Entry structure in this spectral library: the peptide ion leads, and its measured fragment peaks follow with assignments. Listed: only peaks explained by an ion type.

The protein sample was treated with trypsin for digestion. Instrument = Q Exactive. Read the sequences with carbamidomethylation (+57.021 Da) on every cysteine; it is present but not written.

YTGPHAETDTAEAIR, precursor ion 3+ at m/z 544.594
136.08[100] (imm(Y)),
175.12[53] (y1),
235.12[12] (int(PH)),
237.12[24] (a2),
292.14[9] (int(GPH)),
359.24[37] (y3),
488.28[57] (y4),
559.32[52] (y5),
660.37[38] (y6),
775.40[11] (y7),
876.44[22] (y8),
972.41[28] (b9),
987.47[14] (y9-H2O),
1005.49[33] (y9),
1058.51[15] (y10-H2O),
1076.52[52] (y10),
1213.58[25] (y11),
1468.70[15] (y14)
ID confidence: firm

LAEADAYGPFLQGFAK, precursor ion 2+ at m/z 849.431
129.10[8] (y1-H2O),
136.08[7] (imm(Y)),
147.11[7] (y1),
155.08[8] (int(GP)),
157.13[21] (a2),
173.09[5] (int(AE-CO)),
185.13[35] (b2),
201.09[14] (int(AE)),
218.15[6] (y2),
258.11[7] (int(ADA)),
272.12[8] (int(AEA)),
298.10[11] (int(EAD-H2O)),
302.15[6] (int(GPF)),
314.17[15] (b3),
316.11[10] (int(EAD)),
387.15[12] (int(AEAD)),
422.24[25] (y4),
482.23[5] (b5-H2O),
486.27[7] (int(PFLQ)),
500.24[5] (b5),
533.27[14] (y5-NH3),
543.29[7] (int(PFLQG)),
550.30[23] (y5),
663.38[14] (y6),
907.50[62] (y8),
964.53[100] (y9),
1127.59[50] (y10),
1198.63[11] (y11),
1199.62[13] (y11 13C),
1313.65[23] (y12),
1384.69[13] (y13)
ID confidence: firm

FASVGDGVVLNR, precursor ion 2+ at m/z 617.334
86.10[22] (imm(L/I)),
120.08[47] (imm(F)),
159.11[13] (int(SV-CO)),
175.12[8] (y1),
187.11[5] (int(SV)),
191.12[21] (a2),
219.11[22] (b2),
278.15[3] (a3),
288.13[21] (b3-H2O),
289.16[4] (y2),
306.15[10] (b3),
402.25[6] (y3),
501.31[17] (y4),
600.38[4] (y5),
657.40[59] (y6),
772.43[16] (y7),
812.43[4] (y8-NH3),
829.45[100] (y8),
928.52[20] (y9),
1015.55[43] (y10),
1086.59[8] (y11)
ID confidence: firm

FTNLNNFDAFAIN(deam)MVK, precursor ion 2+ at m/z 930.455
129.10[15] (y1-H2O),
130.09[10] (y1-NH3),
147.11[20] (y1),
200.14[16] (int(NL-CO)),
216.10[17] (int(TN)),
221.13[10] (a2),
228.13[14] (int(NL)),
231.11[20] (b2-H2O),
246.18[20] (y2),
247.08[10] (int(N(deam)M)),
249.12[11] (b2),
345.16[29] (b3-H2O),
363.17[23] (b3),
376.16[6] (int(NNF)),
377.22[37] (y3),
405.18[8] (int(DAFA)),
448.26[6] (a4),
475.23[6] (y4-NH3),
476.25[7] (b4),
492.25[100] (y4),
605.33[44] (y5),
676.37[52] (y6),
687.31[8] (b6-NH3),
823.44[27] (y7),
894.48[46] (y8),
1009.50[54] (y9),
1156.57[37] (y10),
1270.62[42] (y11),
1367.64[12] (y12-NH3),
1384.66[35] (y12)
ID confidence: firm